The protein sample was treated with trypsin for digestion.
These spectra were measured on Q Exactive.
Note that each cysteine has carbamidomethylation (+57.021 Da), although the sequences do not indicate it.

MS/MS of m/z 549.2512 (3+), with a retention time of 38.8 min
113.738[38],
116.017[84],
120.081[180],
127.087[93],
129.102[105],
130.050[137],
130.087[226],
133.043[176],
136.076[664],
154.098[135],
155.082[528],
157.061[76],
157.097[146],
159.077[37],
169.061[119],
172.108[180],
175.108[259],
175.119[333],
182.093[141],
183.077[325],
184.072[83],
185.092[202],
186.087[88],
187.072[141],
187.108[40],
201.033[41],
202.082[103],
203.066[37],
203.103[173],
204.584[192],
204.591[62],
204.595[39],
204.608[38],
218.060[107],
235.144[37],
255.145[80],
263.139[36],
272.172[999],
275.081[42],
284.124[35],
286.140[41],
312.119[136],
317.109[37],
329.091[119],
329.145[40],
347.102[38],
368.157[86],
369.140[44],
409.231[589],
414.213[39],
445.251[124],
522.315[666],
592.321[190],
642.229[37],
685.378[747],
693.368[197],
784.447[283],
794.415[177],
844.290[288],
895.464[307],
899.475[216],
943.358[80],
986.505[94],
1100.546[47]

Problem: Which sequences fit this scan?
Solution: QAEGCNSDVYLHPR
Estimated probability: 99%

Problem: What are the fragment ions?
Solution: {"175.119": "y1", "272.172": "y2", "409.231": "y3", "522.315": "y4", "685.378": "y5", "784.447": "y6", "899.475": "y7", "986.505": "y8", "1100.546": "y9", "329.145": "b3", "255.145": "y2-NH3", "182.093": "b2-H2O", "183.077": "b2-NH3", "312.119": "b3-NH3", "368.157": "b4-H2O", "369.140": "b4-NH3", "642.229": "b6-H2O", "844.290": "b8-H2O", "943.358": "b9-H2O", "172.108": "a2", "159.077": "int(EG-CO)", "169.061": "int(EG-H2O)", "184.072": "int(NS-H2O)", "187.072": "int(EG)", "202.082": "int(NS)", "203.066": "int(SD)", "218.060": "int(GC)", "235.144": "int(VY-CO)", "263.139": "int(VY)", "275.081": "int(CN)", "317.109": "int(NSD)", "329.091": "int(EGC-H2O)", "347.102": "int(EGC)", "414.213": "int(YLH)", "133.043": "Imm-C(cam)", "136.076": "Imm-Y"}

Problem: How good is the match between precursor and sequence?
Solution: Calculated m/z: 549.2511; error: +0.2 ppm.

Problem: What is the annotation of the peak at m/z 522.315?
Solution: You are looking at y4 at m/z 522.315, which corresponds to the last 4 residues (LHPR), charge 1+.

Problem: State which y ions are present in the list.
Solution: y1, y2, y3, y4, y5, y6, y7, y8 and y9.

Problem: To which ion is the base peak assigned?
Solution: m/z 272.172, ion y2, the last 2 residues (PR), charge 1+.